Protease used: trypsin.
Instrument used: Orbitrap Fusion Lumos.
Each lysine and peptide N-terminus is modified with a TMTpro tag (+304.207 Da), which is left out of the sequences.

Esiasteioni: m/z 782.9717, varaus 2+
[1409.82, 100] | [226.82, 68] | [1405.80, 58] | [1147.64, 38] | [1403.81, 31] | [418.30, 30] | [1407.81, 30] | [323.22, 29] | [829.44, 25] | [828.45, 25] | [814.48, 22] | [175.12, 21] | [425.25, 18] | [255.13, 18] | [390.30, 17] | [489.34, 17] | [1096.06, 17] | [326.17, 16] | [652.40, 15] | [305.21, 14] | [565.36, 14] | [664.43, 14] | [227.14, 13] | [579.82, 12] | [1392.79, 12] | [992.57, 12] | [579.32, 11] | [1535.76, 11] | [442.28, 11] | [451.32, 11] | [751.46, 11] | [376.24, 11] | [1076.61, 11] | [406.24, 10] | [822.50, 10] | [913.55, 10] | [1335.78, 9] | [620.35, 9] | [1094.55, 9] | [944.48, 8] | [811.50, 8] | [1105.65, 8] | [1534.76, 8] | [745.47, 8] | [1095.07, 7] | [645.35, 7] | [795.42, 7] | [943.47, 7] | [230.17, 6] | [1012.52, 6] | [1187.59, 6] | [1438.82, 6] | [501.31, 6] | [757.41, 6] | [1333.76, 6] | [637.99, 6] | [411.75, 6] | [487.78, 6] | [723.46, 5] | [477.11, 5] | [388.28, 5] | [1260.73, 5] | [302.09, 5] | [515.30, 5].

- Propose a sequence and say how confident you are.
  LAYVASTLPAVR
Probability correct: 0.99

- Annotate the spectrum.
  y1 (175.12) | tag ion (305.21) | a1 (390.30) | b1 (418.30) | y4-NH3 (425.25) | y4 (442.28) | b2 (489.34) | b3 (652.40) | b4 (751.46) | y8 (814.48) | b5 (822.50) | y9 (913.55) | b7-H2O (992.57) | y10 (1076.61) | b8-H2O (1105.65) | y11 (1147.64)